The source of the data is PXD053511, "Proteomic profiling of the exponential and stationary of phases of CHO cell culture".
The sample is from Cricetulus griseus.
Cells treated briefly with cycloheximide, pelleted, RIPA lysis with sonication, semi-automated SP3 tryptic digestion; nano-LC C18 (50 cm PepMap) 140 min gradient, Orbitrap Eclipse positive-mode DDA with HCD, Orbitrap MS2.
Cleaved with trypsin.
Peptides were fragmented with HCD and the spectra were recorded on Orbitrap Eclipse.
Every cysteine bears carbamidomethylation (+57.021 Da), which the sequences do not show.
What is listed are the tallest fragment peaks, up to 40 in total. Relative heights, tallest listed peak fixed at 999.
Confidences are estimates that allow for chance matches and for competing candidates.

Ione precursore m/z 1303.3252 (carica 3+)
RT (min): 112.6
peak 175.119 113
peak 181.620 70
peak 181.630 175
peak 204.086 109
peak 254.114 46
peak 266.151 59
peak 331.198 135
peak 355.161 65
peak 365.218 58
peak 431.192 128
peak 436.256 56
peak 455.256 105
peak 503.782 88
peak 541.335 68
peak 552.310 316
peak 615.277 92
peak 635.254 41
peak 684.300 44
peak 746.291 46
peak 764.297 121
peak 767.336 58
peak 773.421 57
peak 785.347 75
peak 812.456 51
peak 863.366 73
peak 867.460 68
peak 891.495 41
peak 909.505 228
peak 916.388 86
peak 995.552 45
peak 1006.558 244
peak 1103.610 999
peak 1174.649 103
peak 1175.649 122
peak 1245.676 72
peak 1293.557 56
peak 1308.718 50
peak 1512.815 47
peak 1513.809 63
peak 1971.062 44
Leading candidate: [Gln->pyro-Glu]-QAFTPSSTMMEVFLQEKPPAVATSTAAPPPPSSPLPSK, probability 0.90
Molecular formula: C176H275N41O55S2
Calculated mass: 3906.9424 Da
Share of listed intensity explained: 72%
Cleavages seen: 11 of 37
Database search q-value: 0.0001
Order not fixed by the main ion series: Q1-T4, P5-S6, S7-V12, F13-T25, P31-S33, P34-L35, P36-K38
Assigned peaks:
- 266.151: internal PPA
- 331.198: y3
- 365.218: internal PPAV
- 431.192: b4
- 436.256: internal PPAVA
- 455.256: y9^2+
- 503.782: y10^2+
- 541.335: y5
- 552.310: y11^2+
- 615.277: b6
- 635.254: internal PSSTMM
- 684.300: b7-H2O
- 785.347: b8-H2O
- 812.456: y8
- 891.495: y9-H2O
- 909.505: y9
- 916.388: b9-H2O
- 1006.558: y10
- 1103.610: y11
- 1174.649: y12
- 1175.649: y12 iso1
- 1245.676: y13
- 1293.557: b12